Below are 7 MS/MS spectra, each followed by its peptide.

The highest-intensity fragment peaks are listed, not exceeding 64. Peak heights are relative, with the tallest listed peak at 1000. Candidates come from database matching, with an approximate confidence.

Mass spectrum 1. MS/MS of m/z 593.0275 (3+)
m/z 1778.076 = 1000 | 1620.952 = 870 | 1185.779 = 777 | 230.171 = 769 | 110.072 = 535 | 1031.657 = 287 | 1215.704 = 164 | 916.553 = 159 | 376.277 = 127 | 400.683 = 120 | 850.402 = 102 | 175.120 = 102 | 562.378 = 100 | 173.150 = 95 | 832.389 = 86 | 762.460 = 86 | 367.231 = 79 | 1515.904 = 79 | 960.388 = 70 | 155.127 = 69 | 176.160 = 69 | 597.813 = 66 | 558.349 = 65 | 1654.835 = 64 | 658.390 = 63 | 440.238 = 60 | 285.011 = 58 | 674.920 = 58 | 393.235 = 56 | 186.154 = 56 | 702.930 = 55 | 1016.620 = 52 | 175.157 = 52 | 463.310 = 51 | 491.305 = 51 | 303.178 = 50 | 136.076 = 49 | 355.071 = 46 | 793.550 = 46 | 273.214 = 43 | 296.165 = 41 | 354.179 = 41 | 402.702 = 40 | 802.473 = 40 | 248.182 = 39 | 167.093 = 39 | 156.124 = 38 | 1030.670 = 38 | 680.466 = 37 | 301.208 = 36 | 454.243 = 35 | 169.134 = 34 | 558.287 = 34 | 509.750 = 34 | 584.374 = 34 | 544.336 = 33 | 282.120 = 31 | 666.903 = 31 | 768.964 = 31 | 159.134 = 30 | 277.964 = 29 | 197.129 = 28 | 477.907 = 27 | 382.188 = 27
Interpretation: [+229.1629]-AEK[+229.1629]EVAEVK[+229.1629]S
Reliability: 90%
Chemical formula: C70[13C]12H140N15[15N]3O24 | Theoretical neutral mass: 1776.0601 Da
Peak annotations: cleaved tag at 230.171, a1 at 273.214, b1 at 301.208, y2 at 463.310, y3 at 562.378, y5 at 762.460, b4 at 916.553, b7 at 1215.704

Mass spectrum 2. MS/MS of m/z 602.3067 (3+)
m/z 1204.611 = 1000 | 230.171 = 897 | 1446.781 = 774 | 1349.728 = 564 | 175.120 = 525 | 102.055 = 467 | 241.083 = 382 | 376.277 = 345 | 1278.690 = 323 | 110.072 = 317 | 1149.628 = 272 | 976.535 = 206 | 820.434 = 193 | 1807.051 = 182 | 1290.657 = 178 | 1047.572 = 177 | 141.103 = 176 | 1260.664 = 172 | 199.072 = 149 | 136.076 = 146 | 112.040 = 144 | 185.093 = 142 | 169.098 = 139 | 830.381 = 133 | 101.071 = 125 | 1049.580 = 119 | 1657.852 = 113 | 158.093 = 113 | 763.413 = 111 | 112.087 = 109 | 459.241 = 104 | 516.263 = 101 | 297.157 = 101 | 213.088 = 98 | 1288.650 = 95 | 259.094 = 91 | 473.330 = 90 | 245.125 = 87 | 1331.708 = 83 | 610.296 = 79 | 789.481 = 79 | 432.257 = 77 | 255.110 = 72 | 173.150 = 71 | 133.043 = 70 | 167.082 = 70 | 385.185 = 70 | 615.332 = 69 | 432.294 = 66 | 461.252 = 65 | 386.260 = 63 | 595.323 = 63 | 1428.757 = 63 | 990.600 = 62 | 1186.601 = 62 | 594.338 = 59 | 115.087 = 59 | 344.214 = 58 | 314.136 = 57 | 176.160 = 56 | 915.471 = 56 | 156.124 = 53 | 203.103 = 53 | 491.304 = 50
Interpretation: [+42.0106]-SETPAQC[+57.0215]SIK[+229.1629]QER
Reliability: 90%
Chemical formula: C71[13C]4H126N21[15N]O27S | Theoretical neutral mass: 1803.8988 Da
Peak annotations: Q immonium at 101.071, a1 at 102.055, R-NH3 immonium at 112.087, C(cam) immonium at 133.043, y1-NH3 at 158.093, y1 at 175.120, cleaved tag at 230.171, b2-H2O at 241.083, b2 at 259.094, PAQ internal at 297.157, y4 at 789.481, y7 at 1149.628, y8-NH3 at 1260.664, y9-NH3 at 1331.708, y10-NH3 at 1428.757, y12-H2O at 1657.852

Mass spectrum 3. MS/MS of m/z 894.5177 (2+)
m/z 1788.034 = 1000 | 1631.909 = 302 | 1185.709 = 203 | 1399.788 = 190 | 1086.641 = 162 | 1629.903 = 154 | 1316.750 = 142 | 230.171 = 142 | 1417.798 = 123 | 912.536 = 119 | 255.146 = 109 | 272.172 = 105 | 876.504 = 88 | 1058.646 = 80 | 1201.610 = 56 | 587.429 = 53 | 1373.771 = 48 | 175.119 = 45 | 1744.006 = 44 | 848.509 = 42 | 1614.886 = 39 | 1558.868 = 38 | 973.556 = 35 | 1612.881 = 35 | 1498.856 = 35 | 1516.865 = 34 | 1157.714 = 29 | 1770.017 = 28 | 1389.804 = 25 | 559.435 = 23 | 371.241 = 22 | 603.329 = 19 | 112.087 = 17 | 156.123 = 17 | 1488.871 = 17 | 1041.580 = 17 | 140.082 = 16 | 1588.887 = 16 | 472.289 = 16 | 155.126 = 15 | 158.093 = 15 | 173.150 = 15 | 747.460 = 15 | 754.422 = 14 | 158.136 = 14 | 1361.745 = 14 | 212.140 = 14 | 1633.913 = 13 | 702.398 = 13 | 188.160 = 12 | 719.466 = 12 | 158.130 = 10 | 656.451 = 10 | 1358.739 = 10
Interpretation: [+229.1629]-K[+229.1629]C[+57.0215]EPIVMTVPR
Reliability: 99%
Chemical formula: C73[13C]8H140N18[15N]2O20S2 | Theoretical neutral mass: 1787.0203 Da
Peak annotations: R-NH3 immonium at 112.087, y1-NH3 at 158.093, y1 at 175.119, cleaved tag at 230.171, y2-NH3 at 255.146, y2 at 272.172, y3 at 371.241, y4 at 472.289, a1 at 559.435, b1 at 587.429, y5 at 603.329, y6 at 702.398, a2 at 719.466, b2 at 747.460, a3 at 848.509, b3 at 876.504, y8 at 912.536, b4 at 973.556, y9 at 1041.580, a5 at 1058.646, b5 at 1086.641, a6 at 1157.714, b6 at 1185.709, y10 at 1201.610, b7 at 1316.750, a8 at 1389.804, b8-H2O at 1399.788, b8 at 1417.798, a9 at 1488.871, b9-H2O at 1498.856, b9 at 1516.865, precursor at 1788.034

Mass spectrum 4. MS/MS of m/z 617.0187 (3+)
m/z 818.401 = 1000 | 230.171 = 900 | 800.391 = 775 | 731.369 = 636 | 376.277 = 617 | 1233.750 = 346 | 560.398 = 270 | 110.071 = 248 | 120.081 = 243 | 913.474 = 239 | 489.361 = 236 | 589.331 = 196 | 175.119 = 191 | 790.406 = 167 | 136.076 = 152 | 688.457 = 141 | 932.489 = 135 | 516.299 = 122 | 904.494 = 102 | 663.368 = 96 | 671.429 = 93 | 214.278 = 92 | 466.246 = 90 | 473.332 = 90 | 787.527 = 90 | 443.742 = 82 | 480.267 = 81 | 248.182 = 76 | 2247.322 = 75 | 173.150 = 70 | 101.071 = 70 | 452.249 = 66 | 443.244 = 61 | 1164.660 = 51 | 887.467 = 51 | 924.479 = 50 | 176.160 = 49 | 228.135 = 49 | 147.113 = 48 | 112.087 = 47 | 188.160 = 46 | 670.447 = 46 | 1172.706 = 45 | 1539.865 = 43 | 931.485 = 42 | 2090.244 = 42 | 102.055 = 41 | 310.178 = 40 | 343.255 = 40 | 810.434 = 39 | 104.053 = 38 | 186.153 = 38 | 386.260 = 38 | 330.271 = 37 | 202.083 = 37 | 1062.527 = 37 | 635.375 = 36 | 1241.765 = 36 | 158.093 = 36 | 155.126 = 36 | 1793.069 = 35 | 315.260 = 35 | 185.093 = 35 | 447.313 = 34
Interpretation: [+229.1629]-YSHNSLMVQAIK[+229.1629]
Reliability: 99%
Chemical formula: C77[13C]8H139N19[15N]2O22S | Theoretical neutral mass: 1848.0333 Da
Peak annotations: Q immonium at 101.071, M immonium at 104.053, H immonium at 110.071, Y immonium at 136.076, NS internal at 202.083, VQ internal at 228.135, cleaved tag at 230.171, y1 at 376.277, b6(2+) at 466.246, b2 at 480.267, y2 at 489.361, y3 at 560.398, a3 at 589.331, y4-H2O at 670.447, y4-NH3 at 671.429, y4 at 688.457, b4 at 731.369, y5 at 787.527, a5 at 790.406, b5-H2O at 800.391, b5 at 818.401, b6-H2O at 913.474, b6 at 931.485, b7 at 1062.527

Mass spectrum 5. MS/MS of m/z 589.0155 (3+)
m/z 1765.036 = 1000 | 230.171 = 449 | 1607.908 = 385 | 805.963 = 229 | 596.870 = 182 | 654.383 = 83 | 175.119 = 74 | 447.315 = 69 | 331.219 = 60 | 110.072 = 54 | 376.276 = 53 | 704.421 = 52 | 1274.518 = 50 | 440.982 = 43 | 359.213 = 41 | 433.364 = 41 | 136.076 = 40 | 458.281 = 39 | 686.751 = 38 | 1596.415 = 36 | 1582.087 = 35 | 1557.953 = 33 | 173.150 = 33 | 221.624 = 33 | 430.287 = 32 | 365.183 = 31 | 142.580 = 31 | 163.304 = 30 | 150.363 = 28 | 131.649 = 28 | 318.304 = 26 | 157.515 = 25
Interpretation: [+229.1629]-EVDATSK[+229.1629]EAK[+229.1629]
Reliability: 99%
Chemical formula: C68[13C]12H136N15[15N]3O25 | Theoretical neutral mass: 1764.0238 Da
Peak annotations: cleaved tag at 230.171, a1 at 331.219, b1 at 359.213, y1 at 376.276, a2 at 430.287, y2 at 447.315, b2 at 458.281, y7(2+) at 596.870, y8(2+) at 654.383, precursor at 1765.036

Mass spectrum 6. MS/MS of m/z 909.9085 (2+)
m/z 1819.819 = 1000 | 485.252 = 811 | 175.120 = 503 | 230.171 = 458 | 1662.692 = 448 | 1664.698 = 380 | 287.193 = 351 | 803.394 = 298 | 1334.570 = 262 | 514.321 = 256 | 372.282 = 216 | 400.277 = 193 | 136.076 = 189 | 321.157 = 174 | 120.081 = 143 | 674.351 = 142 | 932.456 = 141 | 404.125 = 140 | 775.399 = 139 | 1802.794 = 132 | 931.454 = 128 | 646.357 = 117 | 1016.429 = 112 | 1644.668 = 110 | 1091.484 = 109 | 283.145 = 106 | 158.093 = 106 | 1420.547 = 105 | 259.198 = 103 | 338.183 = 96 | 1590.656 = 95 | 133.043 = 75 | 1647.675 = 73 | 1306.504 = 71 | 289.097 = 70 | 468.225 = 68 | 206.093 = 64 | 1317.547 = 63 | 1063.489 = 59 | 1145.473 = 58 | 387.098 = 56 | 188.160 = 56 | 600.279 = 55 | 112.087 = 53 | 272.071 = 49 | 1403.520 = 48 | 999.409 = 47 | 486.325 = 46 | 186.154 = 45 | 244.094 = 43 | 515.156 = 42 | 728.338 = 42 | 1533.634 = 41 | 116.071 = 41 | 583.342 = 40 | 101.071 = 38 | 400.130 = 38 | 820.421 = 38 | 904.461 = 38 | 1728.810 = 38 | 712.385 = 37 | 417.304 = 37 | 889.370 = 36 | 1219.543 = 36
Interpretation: [+229.1629]-GLNC[+57.0215]EQC[+57.0215]QDFYR
Reliability: 99%
Chemical formula: C73[13C]4H116N21[15N]O25S2 | Theoretical neutral mass: 1817.8028 Da
Peak annotations: Q immonium at 101.071, R-NH3 immonium at 112.087, F immonium at 120.081, C(cam) immonium at 133.043, Y immonium at 136.076, y1-NH3 at 158.093, y1 at 175.120, cleaved tag at 230.171, QD internal at 244.094, a1 at 259.198, b1 at 287.193, QC[+57.0215] internal at 289.097, y2-NH3 at 321.157, y2 at 338.183, a2 at 372.282, b2 at 400.277, NC[+57.0215]E internal at 404.125, y3-NH3 at 468.225, y3 at 485.252, a3 at 486.325, b3 at 514.321, y4 at 600.279, a4 at 646.357, b4 at 674.351, y5 at 728.338, a5 at 775.399, b5 at 803.394, b6 at 931.454, b6 iso1 at 932.456, y7-NH3 at 999.409, y7 at 1016.429, a7 at 1063.489, b7 at 1091.484, y8 at 1145.473, b8 at 1219.543, b9-NH3 at 1317.547, b9 at 1334.570

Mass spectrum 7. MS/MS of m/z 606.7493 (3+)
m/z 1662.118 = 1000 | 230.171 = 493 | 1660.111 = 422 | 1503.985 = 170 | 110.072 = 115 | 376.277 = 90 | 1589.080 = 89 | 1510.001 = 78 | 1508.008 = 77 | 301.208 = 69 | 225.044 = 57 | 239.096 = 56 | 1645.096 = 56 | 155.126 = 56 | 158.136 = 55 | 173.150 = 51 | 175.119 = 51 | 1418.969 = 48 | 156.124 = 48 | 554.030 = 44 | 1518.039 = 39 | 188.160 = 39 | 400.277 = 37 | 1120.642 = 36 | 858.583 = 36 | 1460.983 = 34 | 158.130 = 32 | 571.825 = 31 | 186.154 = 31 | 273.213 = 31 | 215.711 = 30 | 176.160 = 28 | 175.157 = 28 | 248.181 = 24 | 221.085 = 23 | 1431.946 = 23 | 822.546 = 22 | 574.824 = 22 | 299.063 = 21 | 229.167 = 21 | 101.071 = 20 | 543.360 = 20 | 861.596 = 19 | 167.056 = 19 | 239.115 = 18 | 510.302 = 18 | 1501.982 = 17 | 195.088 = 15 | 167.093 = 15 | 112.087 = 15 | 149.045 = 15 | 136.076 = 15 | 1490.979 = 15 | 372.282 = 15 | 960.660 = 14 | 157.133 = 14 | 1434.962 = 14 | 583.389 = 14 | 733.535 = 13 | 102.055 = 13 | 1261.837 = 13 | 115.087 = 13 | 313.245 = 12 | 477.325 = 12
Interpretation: [+229.1629]-AVTK[+229.1629]VQK[+229.1629]K[+229.1629]
Reliability: 90%
Chemical formula: C72[13C]16H156N16[15N]4O19 | Theoretical neutral mass: 1817.2274 Da
Peak annotations: Q immonium at 101.071, cleaved tag at 230.171, a1 at 273.213, b1 at 301.208, a2 at 372.282, y1 at 376.277, b2 at 400.277, b6(2+) at 543.360, y2 at 733.535, b4 at 858.583, y3 at 861.596, y4 at 960.660, y6 at 1418.969, y7 at 1518.039

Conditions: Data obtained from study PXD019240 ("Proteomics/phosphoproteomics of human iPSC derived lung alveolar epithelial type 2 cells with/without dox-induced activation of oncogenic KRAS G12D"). The sample was obtained from Homo sapiens. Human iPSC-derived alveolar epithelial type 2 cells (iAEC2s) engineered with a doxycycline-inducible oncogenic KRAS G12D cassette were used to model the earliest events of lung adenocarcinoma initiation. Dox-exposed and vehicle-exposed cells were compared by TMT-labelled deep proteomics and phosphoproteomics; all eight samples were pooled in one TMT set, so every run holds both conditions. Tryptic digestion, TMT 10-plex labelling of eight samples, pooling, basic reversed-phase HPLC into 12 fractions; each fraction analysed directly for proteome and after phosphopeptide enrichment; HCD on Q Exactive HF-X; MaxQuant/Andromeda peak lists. Enzyme used for proteolysis: trypsin. The experiment used Q Exactive HF-X as its mass spectrometer. Where isotope peaks gave a fragment's charge, it was converted to its singly charged m/z.